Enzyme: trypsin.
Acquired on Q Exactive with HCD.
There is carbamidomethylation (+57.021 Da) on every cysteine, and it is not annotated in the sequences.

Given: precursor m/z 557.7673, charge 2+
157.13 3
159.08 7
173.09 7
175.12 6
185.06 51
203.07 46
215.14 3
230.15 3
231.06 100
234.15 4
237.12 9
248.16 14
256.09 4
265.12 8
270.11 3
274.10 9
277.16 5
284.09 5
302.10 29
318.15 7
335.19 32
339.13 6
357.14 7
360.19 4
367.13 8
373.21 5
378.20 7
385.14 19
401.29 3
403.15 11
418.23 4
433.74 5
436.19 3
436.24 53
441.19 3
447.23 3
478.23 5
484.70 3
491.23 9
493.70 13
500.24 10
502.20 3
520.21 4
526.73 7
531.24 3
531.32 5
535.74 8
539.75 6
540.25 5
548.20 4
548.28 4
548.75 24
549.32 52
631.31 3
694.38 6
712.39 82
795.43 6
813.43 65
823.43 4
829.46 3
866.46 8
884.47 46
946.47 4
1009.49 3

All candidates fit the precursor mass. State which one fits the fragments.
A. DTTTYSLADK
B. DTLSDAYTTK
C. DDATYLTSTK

Select C (DDATYLTSTK).

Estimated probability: 99%
Annotated peaks: 173.09: internal AT; 203.07: a2+; 215.14: internal LT; 230.15: y2-H2O+; 231.06: b2+; 237.12: internal TY-CO; 248.16: y2+; 265.12: internal TY; 274.10: a3+; 277.16: internal YL; 284.09: b3-H2O+; 302.10: b3+; 335.19: y3+; 360.19: internal TYL-H2O; 378.20: internal TYL; 385.14: b4-H2O+; 403.15: b4+; 418.23: y4-H2O+; 433.74: y8-H2O++; 436.24: y4+; 531.32: y5-H2O+; 548.20: b5-H2O+; 549.32: y5+; 694.38: y6-H2O+; 712.39: y6+; 795.43: y7-H2O+; 813.43: y7+; 866.46: y8-H2O+; 884.47: y8+